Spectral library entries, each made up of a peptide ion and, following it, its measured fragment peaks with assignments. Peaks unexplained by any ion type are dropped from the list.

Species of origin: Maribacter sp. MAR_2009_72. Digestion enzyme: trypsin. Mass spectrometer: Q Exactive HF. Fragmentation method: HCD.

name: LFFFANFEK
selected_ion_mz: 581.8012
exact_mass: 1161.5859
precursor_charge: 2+
peak_list:
- [84.045, 5, "immonium E-H2O"]
- [84.081, 10, "immonium K-NH3"]
- [86.097, 100, "immonium L/I"]
- [102.056, 4, "immonium E"]
- [120.081, 80, "immonium F"]
- [129.102, 15, "y1-H2O"]
- [130.086, 5, "y1-NH3"]
- [147.113, 9, "y1"]
- [186.088, 3, "int(AN)"]
- [219.114, 2, "int(FA)"]
- [233.165, 59, "a2"]
- [258.146, 2, "y2-H2O"]
- [261.160, 21, "b2"]
- [262.119, 2, "int(NF)"]
- [267.149, 12, "int(FF-CO)"]
- [276.157, 4, "y2"]
- [295.144, 5, "int(FF)"]
- [333.154, 5, "int(FAN)"]
- [423.227, 7, "y3"]
- [520.243, 4, "y4-NH3"]
- [537.265, 6, "y4"]
- [608.304, 17, "y5"]
- [755.371, 20, "y6"]
- [885.408, 2, "y7-NH3"]
- [902.440, 31, "y7"]
- [1049.501, 5, "y8"]
Confidence: 0.99

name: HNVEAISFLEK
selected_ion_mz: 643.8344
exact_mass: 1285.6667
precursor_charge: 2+
peak_list:
- [102.055, 12, "immonium E"]
- [110.071, 100, "immonium H"]
- [120.081, 30, "immonium F"]
- [129.102, 62, "y1-H2O"]
- [130.086, 21, "y1-NH3"]
- [147.113, 47, "y1"]
- [252.109, 31, "b2"]
- [258.144, 19, "y2-H2O"]
- [276.155, 10, "y2"]
- [333.172, 18, "b3-H2O"]
- [623.337, 10, "y5"]
- [634.825, 11, "p-H2O^2"]
- [733.371, 12, "b7-H2O"]
- [807.457, 13, "y7"]
- [898.444, 11, "b8"]
- [936.507, 12, "y8"]
- [1035.564, 16, "y9"]
- [1149.623, 17, "y10"]
Confidence: 0.90

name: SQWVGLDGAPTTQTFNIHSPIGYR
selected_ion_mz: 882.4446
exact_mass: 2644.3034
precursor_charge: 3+
peak_list:
- [188.103, 5, "a2"]
- [199.072, 7, "b2-NH3"]
- [216.098, 100, "b2"]
- [258.160, 26, "int(WV-CO)"]
- [286.157, 11, "int(WV)"]
- [343.179, 8, "int(WVG)"]
- [385.149, 7, "b3-NH3"]
- [395.204, 12, "y3"]
- [402.177, 67, "b3"]
- [428.211, 6, "int(PTTQ)"]
- [473.250, 5, "a4"]
- [501.247, 13, "b4"]
- [558.266, 6, "b5"]
- [605.341, 44, "y5"]
- [671.345, 5, "b6"]
- [692.373, 43, "y6"]
- [767.393, 9, "y13^2"]
- [809.405, 9, "y14-NH3^2"]
- [829.430, 46, "y7"]
- [857.445, 16, "y15-H2O^2"]
- [866.443, 74, "y15^2"]
- [901.963, 7, "y16^2"]
- [930.473, 25, "y17^2"]
- [942.518, 13, "y8"]
- [978.978, 5, "y18-H2O^2"]
- [987.988, 23, "y18^2"]
- [1044.527, 6, "y19^2"]
- [1056.559, 21, "y9"]
- [1064.042, 7, "y20-H2O^2"]
- [1064.531, 12, "y20-NH3^2"]
- [1073.040, 40, "y20^2"]
- [1122.579, 14, "y21^2"]
- [1203.625, 17, "y10"]
- [1215.621, 7, "y22^2"]
- [1304.676, 24, "y11"]
- [1432.737, 12, "y12"]
- [1533.784, 9, "y13"]
- [1731.887, 37, "y15"]
Confidence: 0.99

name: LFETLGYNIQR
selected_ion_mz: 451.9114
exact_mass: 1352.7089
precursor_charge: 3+
peak_list:
- [101.071, 5, "immonium Q"]
- [102.055, 5, "immonium E"]
- [112.087, 3, "immonium R-NH3"]
- [120.081, 48, "immonium F"]
- [136.076, 100, "immonium Y"]
- [158.093, 4, "y1-NH3"]
- [175.119, 29, "y1"]
- [187.144, 7, "int(TL-CO)"]
- [193.097, 14, "int(GY-CO)"]
- [200.139, 4, "int(NI-CO)"]
- [213.087, 6, "int(ET-H2O)"]
- [215.140, 4, "int(TL)"]
- [221.091, 3, "int(GY)"]
- [228.135, 5, "int(NI)"]
- [231.099, 6, "int(ET)"]
- [233.165, 23, "a2"]
- [249.124, 6, "int(FE-CO)"]
- [261.160, 16, "b2"]
- [277.119, 11, "int(FE)"]
- [278.114, 5, "int(YN)"]
- [286.152, 10, "y2-NH3"]
- [303.177, 29, "y2"]
- [360.155, 7, "int(FET-H2O)"]
- [378.166, 3, "int(FET)"]
- [390.201, 6, "b3"]
- [416.262, 30, "y3"]
- [473.242, 8, "b4-H2O"]
- [491.250, 10, "b4"]
- [513.280, 19, "y4-NH3"]
- [530.305, 46, "y4"]
- [643.344, 5, "b6-H2O"]
- [661.359, 4, "b6"]
- [676.341, 5, "y5-NH3"]
- [693.364, 10, "y5"]
- [733.355, 13, "y6-NH3"]
- [750.391, 18, "y6"]
Confidence: 0.99

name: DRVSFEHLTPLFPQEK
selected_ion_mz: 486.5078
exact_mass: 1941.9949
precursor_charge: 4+
peak_list:
- [147.112, 17, "y1"]
- [177.102, 11, "b3-H2O^2"]
- [251.136, 26, "y4^2"]
- [258.144, 17, "y2-H2O"]
- [276.157, 13, "y2"]
- [355.160, 18, "int(PQE)"]
- [386.204, 12, "y3-H2O"]
- [387.188, 18, "y3-NH3"]
- [436.206, 46, "b7^2"]
- [492.749, 23, "b8^2"]
- [501.266, 100, "y4"]
- [534.269, 54, "b9-H2O^2"]
- [543.272, 81, "b9^2"]
- [591.800, 26, "b10^2"]
- [648.337, 30, "y5"]
- [734.343, 20, "b6"]
- [871.398, 14, "b7"]
- [984.486, 8, "b8"]
- [1085.541, 9, "b9"]
Confidence: 0.99

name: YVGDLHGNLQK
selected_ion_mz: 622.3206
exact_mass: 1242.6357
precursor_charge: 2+
peak_list:
- [86.097, 24, "immonium L/I"]
- [110.071, 42, "immonium H"]
- [129.102, 69, "y1-H2O"]
- [130.086, 26, "y1-NH3"]
- [136.075, 63, "immonium Y"]
- [147.113, 40, "y1"]
- [235.143, 75, "a2"]
- [258.145, 14, "y2-NH3"]
- [263.139, 19, "b2"]
- [272.124, 100, "int(VGD)"]
- [405.232, 8, "y7^2"]
- [413.214, 11, "int(GNLQ)"]
- [435.193, 8, "b4"]
- [491.259, 16, "y9^2"]
- [540.791, 8, "y10^2"]
- [559.319, 20, "y5"]
- [685.331, 7, "b6"]
- [696.375, 21, "y6"]
- [809.464, 17, "y7"]
- [981.514, 48, "y9"]
Confidence: 0.90